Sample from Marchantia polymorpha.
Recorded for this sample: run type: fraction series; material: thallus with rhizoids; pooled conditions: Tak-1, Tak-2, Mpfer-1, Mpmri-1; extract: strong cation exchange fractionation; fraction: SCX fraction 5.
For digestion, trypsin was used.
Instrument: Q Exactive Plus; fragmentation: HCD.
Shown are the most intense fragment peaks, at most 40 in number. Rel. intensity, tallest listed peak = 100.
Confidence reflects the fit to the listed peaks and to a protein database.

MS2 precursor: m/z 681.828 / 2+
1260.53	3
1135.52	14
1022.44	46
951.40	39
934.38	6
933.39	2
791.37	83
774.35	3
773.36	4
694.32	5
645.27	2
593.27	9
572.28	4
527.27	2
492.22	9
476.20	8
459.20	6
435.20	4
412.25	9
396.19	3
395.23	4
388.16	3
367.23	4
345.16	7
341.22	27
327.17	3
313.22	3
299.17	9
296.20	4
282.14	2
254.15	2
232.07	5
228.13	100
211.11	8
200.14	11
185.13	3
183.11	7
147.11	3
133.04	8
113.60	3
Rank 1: LNIAC(cam)PTTGC(cam)QK
Certainty: high, 99%
Chemical formula: C55H95N17O19S2; Monoisotopic mass: 1361.6432 Da; Share of listed intensity explained: 93%; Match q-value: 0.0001
Interpreted peaks: 228.13 b2, 791.37 y7, 1022.44 y9, 951.40 y8, 341.22 b3, 1135.52 y10, 200.14 a2, 593.27 y5, 492.22 y4, 299.17 int NIA, 412.25 b4, 211.11 b2-NH3, 133.04 Imm-C(cam), 476.20 y8(2+), 345.16 int IAC(cam), 934.38 y8-NH3, 459.20 int NIAC(cam), 694.32 y6, 232.07 int AC(cam), 435.20 y3, 773.36 y7-H2O, 395.23 b4-NH3, 572.28 b5, 313.22 a3, 185.13 int IA, 396.19 y7(2+), 774.35 y7-NH3, 147.11 y1, 645.27 int PTTGC(cam)Q, 933.39 y8-H2O